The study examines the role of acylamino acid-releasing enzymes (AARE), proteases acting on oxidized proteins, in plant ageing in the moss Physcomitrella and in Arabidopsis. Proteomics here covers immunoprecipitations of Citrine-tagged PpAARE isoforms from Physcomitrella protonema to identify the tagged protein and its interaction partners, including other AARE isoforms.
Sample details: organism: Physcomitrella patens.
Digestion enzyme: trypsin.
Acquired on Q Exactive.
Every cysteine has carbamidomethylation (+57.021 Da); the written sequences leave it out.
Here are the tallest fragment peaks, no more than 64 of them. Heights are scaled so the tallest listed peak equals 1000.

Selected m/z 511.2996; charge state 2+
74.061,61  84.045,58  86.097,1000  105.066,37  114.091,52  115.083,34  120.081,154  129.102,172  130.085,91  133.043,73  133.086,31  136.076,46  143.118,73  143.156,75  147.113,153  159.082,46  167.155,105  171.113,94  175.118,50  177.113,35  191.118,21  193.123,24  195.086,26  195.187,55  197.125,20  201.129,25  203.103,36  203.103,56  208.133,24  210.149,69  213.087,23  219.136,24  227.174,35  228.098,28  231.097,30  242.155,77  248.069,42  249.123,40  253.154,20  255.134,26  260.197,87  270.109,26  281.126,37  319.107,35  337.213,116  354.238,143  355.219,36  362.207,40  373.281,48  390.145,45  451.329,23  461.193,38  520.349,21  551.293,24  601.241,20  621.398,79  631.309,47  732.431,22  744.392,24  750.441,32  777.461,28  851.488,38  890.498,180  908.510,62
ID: LGTETFLLK 0.99
PTMs: none
Chemical formula: C48H80N10O14
Error: -0.9 ppm
Backbone bonds with an ion: 8 of 8
Source protein: Uncharacterized protein (LOC112275924, A0A2K1II68)
Position in protein: 1040-1048
Peak assignments:
74.061  T immonium
84.045  E-H2O immonium
86.097  L/I immonium
120.081  F immonium
129.102  y1-H2O
130.085  y1-NH3
143.118  a2
147.113  y1
171.113  b2
203.103  internal TE-CO
213.087  internal TE-H2O
227.174  internal LL
231.097  internal TE
249.123  internal TF
260.197  y2
362.207  internal TFL
373.281  y3
520.349  y4
621.398  y5
631.309  b6-H2O
732.431  y6-H2O
744.392  b7-H2O
750.441  y6
851.488  y7
890.498  y8-H2O
908.510  y8